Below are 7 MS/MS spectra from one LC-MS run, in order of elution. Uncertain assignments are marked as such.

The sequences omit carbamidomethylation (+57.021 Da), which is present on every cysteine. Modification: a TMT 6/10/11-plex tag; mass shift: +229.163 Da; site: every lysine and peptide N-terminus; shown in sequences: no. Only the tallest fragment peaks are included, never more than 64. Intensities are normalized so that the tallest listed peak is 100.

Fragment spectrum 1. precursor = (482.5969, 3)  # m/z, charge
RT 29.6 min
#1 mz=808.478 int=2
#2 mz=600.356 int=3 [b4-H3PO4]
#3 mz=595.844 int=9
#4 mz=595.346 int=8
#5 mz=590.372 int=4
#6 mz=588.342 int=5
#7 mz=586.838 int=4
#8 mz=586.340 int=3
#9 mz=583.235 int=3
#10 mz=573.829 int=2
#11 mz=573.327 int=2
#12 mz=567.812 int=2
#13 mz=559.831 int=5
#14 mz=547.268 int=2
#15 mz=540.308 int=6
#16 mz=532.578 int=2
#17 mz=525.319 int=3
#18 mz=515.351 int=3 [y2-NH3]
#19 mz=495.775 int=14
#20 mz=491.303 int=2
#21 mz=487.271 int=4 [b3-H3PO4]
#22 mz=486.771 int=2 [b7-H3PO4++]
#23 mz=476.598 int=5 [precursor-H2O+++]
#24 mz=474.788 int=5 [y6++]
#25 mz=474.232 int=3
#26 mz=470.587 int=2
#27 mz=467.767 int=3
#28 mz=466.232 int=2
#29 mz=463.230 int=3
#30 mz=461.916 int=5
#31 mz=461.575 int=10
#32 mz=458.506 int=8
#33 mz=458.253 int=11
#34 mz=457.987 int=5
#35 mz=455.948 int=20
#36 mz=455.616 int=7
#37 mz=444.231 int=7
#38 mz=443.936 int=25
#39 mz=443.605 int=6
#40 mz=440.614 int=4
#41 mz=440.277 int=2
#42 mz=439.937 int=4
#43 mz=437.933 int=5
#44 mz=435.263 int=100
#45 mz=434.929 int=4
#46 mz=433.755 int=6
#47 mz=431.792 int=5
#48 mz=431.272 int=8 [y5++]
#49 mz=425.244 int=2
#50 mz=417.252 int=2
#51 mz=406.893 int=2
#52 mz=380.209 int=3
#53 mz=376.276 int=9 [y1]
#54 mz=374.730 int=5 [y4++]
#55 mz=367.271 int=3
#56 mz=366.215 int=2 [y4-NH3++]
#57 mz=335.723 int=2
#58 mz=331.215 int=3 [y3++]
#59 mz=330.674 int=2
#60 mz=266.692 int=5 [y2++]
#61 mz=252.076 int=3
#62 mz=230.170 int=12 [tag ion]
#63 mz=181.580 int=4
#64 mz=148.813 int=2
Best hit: S[Phospho]TSISERK (65%) / ST[Phospho]SISERK (20%) / STS[Phospho]ISERK (5%)

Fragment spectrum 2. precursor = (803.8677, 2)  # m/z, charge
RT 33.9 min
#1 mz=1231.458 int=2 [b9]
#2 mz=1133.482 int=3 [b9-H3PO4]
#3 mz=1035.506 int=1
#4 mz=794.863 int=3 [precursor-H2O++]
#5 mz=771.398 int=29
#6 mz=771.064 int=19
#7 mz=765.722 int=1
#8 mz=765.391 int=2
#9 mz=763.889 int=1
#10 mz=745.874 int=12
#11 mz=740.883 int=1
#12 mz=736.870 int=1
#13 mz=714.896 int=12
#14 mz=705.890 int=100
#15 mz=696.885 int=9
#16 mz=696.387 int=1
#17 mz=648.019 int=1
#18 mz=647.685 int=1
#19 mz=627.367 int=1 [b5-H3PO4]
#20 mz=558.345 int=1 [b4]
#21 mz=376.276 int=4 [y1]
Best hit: GSIAS[Phospho]SS[Phospho]HDK (35%) / GSIAS[Phospho]S[Phospho]SHDK (35%) / GSIASS[Phospho]S[Phospho]HDK (15%)

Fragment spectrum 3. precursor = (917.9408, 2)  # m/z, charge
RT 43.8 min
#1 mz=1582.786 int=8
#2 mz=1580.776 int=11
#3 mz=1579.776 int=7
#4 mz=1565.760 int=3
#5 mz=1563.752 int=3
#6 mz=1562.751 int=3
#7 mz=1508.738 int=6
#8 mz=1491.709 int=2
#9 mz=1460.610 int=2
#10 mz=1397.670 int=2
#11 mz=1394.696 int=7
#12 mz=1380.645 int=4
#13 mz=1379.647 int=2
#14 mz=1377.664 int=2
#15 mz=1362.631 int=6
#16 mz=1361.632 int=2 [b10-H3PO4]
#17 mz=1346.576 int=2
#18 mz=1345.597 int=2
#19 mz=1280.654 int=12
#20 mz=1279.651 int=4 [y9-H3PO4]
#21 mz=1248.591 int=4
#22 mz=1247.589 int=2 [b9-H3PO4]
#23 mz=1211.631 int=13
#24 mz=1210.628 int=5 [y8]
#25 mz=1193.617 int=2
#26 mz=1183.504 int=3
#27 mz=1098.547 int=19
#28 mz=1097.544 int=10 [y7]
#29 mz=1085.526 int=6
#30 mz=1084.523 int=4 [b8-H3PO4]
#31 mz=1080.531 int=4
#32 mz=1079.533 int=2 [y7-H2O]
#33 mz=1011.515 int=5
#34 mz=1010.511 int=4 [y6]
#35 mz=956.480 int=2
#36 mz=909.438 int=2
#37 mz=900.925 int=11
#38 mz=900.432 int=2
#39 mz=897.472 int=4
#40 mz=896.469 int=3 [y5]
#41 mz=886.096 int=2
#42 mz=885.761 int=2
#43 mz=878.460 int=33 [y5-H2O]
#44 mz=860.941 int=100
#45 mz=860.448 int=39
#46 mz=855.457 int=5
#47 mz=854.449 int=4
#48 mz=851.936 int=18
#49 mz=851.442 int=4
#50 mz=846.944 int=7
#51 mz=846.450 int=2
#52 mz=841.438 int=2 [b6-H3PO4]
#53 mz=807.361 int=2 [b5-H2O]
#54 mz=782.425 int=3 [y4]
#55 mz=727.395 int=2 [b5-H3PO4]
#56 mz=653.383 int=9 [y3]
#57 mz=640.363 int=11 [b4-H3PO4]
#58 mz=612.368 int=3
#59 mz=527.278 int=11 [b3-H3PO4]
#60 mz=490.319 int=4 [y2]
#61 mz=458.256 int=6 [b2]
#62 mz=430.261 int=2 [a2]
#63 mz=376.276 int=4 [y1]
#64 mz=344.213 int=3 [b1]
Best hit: NNS[Phospho]ISNNEYNK (99%)
Modified residues: phosphorylation on S3

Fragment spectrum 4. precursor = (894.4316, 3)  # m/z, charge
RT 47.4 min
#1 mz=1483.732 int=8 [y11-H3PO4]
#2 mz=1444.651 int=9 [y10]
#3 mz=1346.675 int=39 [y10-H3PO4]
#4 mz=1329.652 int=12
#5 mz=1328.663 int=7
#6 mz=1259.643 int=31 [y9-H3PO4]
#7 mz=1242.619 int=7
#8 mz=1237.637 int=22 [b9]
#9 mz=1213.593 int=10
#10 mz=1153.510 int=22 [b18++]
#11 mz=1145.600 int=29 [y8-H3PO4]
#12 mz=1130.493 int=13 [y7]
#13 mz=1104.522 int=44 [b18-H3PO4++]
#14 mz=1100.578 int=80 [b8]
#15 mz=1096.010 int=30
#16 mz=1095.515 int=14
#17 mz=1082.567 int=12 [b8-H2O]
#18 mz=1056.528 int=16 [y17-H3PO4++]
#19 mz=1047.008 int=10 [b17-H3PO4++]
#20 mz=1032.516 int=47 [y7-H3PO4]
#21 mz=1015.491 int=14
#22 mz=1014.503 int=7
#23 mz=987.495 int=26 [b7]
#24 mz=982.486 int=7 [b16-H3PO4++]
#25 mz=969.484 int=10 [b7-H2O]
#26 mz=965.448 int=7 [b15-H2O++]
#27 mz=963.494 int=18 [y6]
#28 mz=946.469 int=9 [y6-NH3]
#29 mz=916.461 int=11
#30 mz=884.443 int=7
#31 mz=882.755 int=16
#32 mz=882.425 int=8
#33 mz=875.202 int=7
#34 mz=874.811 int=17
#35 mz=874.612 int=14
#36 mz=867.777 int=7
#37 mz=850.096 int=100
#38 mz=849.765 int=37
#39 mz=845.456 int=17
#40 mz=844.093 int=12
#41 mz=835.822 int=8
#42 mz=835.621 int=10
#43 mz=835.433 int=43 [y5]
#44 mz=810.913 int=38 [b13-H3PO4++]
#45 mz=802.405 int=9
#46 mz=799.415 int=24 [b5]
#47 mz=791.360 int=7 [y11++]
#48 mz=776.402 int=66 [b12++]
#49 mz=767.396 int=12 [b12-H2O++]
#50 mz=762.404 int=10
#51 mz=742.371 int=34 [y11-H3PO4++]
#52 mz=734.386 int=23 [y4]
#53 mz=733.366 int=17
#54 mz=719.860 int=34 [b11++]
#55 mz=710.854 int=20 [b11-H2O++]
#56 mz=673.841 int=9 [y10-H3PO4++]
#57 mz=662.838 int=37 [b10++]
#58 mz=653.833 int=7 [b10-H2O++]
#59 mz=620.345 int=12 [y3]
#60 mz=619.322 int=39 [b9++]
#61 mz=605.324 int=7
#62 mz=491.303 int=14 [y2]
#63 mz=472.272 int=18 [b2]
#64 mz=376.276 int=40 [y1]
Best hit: NQPTESTLHSNLS[Phospho]QTNEDK (99%)
Modified residues: phosphorylation on S13

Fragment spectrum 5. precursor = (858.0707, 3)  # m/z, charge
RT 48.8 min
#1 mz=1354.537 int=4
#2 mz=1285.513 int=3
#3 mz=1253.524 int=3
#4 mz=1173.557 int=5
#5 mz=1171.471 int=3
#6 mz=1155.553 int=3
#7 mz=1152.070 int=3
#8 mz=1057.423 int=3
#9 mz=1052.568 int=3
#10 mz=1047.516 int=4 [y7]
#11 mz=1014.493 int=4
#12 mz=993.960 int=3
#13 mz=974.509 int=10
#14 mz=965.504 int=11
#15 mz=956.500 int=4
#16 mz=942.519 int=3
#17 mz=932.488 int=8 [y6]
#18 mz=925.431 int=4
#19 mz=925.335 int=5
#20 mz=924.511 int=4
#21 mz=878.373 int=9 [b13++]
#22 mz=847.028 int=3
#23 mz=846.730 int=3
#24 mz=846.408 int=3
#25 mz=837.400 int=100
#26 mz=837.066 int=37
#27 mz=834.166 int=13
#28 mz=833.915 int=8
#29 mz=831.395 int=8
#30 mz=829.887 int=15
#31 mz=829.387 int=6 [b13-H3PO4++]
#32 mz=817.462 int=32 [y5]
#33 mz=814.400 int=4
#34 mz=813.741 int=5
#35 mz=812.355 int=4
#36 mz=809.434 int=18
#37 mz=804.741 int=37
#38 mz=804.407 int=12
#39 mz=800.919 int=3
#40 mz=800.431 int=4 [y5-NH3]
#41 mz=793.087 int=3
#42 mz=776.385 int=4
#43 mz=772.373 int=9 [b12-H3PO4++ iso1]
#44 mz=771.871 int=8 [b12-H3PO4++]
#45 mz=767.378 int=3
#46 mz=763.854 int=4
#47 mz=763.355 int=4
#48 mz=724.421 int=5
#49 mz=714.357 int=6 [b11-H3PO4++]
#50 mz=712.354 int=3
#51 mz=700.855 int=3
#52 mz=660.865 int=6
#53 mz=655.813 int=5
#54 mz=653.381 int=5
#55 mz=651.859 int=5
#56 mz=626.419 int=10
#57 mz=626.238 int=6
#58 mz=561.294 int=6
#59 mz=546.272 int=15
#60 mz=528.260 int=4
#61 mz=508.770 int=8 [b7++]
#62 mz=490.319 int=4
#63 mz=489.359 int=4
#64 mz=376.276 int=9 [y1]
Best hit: RNSLSNDNS[Phospho]LDDDPNTEK (90%)
Modified residues: phosphorylation on S9

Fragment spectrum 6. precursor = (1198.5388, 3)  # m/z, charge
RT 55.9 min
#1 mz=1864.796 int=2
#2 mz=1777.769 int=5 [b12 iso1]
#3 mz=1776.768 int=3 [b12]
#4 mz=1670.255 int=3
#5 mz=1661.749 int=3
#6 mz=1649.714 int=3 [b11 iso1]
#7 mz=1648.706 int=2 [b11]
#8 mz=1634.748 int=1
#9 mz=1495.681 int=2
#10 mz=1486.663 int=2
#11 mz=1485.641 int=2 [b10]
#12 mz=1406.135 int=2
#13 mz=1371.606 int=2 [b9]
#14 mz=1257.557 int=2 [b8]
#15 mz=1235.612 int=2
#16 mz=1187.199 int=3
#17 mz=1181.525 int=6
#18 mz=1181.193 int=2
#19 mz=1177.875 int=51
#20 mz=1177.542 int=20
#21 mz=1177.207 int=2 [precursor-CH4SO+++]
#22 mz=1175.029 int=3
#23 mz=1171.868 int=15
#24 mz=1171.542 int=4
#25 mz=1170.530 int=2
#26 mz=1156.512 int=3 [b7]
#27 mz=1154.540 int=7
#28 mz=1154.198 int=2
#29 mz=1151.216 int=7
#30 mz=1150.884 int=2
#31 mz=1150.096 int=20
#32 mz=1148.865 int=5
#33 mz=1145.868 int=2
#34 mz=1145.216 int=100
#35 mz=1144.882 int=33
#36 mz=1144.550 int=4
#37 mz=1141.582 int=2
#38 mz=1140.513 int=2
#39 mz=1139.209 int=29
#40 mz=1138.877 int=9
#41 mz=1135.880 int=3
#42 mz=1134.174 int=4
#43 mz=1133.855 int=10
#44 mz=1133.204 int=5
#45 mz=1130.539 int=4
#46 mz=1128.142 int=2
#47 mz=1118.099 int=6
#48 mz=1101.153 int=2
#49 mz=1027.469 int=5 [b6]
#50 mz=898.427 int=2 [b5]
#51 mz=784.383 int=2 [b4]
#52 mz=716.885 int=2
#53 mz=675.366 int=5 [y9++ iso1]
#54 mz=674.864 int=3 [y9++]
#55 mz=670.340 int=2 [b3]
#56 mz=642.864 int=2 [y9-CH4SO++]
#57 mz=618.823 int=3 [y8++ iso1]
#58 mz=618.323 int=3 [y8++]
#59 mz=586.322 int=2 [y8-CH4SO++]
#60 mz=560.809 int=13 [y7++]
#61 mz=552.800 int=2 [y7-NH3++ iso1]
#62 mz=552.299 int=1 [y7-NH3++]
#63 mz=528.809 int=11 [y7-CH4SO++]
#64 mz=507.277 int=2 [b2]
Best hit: NYYNNEETNNYQS[Phospho]SNTIDNVNNM[Oxidation]RK (40%) / NYYNNEETNNYQSS[Phospho]NTIDNVNNM[Oxidation]RK (35%) / NYYNNEETNNYQSSNT[Phospho]IDNVNNM[Oxidation]RK (10%)

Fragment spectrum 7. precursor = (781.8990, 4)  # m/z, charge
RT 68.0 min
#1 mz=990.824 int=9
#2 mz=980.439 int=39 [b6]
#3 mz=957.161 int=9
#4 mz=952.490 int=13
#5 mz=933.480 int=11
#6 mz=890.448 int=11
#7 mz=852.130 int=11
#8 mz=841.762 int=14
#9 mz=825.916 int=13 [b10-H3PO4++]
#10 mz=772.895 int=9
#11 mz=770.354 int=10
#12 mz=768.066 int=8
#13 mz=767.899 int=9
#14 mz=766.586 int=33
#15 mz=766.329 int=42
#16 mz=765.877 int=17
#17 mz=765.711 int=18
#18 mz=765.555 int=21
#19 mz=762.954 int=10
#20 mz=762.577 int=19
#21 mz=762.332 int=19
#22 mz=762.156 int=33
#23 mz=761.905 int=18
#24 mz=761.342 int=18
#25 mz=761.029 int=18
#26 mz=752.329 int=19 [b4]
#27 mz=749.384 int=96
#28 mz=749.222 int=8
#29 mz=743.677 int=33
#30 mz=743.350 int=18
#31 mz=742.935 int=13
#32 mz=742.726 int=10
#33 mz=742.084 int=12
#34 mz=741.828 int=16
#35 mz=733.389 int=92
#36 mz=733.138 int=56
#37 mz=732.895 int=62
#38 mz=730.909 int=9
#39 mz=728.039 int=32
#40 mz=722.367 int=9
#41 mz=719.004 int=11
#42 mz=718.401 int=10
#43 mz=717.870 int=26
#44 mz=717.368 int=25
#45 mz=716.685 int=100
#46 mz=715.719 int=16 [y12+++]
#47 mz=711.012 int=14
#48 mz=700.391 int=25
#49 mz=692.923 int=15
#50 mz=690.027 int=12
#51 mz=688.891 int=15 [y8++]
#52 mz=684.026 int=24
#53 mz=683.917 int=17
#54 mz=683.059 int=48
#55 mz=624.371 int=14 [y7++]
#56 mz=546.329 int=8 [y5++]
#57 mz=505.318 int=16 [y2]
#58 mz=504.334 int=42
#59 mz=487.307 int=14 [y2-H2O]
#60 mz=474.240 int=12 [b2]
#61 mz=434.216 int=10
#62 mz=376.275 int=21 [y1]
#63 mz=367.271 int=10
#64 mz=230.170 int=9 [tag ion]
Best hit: EDYDIDTKET[Phospho]EGVNKDEK (75%) / EDYDIDT[Phospho]KETEGVNKDEK (15%)

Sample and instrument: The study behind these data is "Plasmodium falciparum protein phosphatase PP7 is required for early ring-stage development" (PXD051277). In terms of species, the sample is from Plasmodium falciparum 3D7. Sample details: strain: 3D7 DiCre PP7-HA:loxP; material: schizonts (saponin-lysed parasite pellet); medium: RPMI 1640 with Albumax II in human erythrocytes; extract: SMOAC phosphopeptide enrichment, basic reversed-phase fractionation; tmt channels: vehicle (DMSO) vs rapamycin-induced PP7 disruption, 5 each; fraction: fraction 4. Peptides were produced with trypsin as the protease. Fragmentation was carried out by CID, with Orbitrap Eclipse as the instrument.